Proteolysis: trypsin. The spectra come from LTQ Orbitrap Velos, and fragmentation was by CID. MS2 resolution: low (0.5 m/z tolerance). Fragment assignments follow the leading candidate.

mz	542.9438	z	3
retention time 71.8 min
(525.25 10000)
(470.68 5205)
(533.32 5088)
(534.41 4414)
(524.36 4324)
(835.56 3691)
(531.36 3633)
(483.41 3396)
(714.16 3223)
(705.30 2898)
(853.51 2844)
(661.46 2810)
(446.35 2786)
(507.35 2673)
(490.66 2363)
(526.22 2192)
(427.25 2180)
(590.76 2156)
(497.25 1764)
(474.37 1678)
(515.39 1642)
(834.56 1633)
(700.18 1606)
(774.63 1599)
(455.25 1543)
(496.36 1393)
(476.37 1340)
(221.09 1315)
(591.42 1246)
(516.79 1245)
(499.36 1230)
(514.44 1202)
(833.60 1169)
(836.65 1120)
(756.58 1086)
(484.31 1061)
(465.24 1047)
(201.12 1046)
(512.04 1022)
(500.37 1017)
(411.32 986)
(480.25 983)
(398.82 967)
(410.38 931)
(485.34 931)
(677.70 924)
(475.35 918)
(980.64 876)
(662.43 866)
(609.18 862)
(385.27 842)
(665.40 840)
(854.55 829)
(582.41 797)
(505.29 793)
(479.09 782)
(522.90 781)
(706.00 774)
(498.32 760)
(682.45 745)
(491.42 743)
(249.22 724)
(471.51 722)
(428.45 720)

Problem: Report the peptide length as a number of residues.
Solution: 14 residues.

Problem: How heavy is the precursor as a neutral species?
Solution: Evaluating 3 × (m/z − 1.00728) gives 1625.810 Da.

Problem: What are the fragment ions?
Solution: y4 at 496.36, y5 at 682.45, y6²⁺ at 398.82, y7 at 853.51, y7²⁺ at 427.25, y10²⁺ at 609.18, y12²⁺ at 714.16, b2 at 201.12, b4 at 411.32, b6 at 661.46, b7 at 774.63, y11²⁺ or y5-NH3 at 665.40, b6 iso1 at 662.43, y7 iso1 at 854.55

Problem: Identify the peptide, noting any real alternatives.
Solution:
1. ISPISYIGNWDFSK - 99%

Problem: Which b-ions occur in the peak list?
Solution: b2, b4, b6 and b7.